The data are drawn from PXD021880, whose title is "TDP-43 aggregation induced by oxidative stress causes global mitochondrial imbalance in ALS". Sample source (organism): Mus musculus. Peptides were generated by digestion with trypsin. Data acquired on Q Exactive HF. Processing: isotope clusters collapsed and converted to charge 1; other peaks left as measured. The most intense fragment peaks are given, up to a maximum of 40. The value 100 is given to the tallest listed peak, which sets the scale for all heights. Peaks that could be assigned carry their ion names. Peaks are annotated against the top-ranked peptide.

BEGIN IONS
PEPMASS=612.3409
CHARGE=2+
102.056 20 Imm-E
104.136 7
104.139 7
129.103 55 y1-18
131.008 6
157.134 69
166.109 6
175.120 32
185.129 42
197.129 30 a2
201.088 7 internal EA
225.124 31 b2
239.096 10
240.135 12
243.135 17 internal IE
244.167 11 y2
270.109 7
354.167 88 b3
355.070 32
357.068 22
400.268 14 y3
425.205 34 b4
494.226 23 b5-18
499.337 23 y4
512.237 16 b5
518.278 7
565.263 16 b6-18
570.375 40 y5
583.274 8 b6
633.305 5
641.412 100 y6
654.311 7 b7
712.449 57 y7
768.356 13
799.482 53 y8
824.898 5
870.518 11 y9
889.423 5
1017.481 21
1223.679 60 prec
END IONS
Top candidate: (pyro)-QIEASAAAVRPK (0.99)
Mass error: +0.2 ppm
Matched intensity: 70%
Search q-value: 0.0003
Stretches of unproven order: Q1-I2, P11-K12